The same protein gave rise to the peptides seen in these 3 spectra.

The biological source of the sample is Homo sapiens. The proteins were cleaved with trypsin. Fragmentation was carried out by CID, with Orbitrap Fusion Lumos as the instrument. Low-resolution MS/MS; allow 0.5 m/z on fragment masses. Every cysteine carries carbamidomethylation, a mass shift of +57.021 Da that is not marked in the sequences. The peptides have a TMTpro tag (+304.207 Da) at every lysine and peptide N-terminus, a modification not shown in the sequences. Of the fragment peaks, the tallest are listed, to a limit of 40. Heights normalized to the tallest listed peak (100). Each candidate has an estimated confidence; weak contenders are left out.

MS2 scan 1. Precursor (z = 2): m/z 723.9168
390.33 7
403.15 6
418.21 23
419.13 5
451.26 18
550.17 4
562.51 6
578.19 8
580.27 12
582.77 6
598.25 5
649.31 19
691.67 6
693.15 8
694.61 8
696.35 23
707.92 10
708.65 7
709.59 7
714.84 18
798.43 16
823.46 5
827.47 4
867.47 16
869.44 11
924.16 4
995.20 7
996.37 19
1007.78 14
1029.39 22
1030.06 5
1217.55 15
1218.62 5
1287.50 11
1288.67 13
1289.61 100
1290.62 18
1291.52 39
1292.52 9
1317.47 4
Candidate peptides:
#1 LCAAFEK	95%
Peak labels:
451.26: y(1)
580.27: y(2)
798.43: y(4)
869.44: y(5)
1029.39: y(6)
418.21: b(1)
578.19: b(2)
649.31: b(3)
867.47: b(5)
996.37: b(6)
390.33: a(1)
550.17: a(2)
714.84: parent-H2O(2+)
419.13: b(1) 13C

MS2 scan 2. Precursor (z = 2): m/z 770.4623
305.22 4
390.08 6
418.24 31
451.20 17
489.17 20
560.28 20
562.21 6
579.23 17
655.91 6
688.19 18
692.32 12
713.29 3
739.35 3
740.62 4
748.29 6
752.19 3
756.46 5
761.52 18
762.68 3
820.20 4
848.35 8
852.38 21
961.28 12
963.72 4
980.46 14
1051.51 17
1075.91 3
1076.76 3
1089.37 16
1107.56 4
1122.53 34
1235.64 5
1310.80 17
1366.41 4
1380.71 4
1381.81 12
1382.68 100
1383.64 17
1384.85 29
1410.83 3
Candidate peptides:
#1 LAAQCIQK	99%
Peak labels:
451.20: y(1)
579.23: y(2)
692.32: y(3)
852.38: y(4)
980.46: y(5)
1051.51: y(6)
1122.53: y(7)
418.24: b(1)
489.17: b(2)
560.28: b(3)
688.19: b(4)
848.35: b(5)
1089.37: b(7)
562.21: y(2)-NH3
390.08: a(1)
761.52: parent-H2O(2+)

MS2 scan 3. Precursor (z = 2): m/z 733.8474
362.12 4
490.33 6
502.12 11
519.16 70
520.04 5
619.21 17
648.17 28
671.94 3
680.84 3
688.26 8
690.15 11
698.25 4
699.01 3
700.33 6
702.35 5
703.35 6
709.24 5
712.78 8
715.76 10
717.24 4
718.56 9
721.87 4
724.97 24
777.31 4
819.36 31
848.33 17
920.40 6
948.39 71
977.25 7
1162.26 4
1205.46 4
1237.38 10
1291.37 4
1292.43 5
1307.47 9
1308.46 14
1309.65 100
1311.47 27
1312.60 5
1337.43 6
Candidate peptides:
#1 GQEAEEPCSR	99%
Peak labels:
519.16: y(4)
648.17: y(5)
777.31: y(6)
848.33: y(7)
977.25: y(8)
362.12: b(1)
490.33: b(2)
619.21: b(3)
690.15: b(4)
819.36: b(5)
948.39: b(6)
1205.46: b(8)
1292.43: b(9)
502.12: y(4)-NH3
920.40: a(6)
724.97: parent-H2O(2+)
520.04: y(4) 13C

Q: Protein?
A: Unconventional myosin-XVIIIb (MYO18B, Q8IUG5).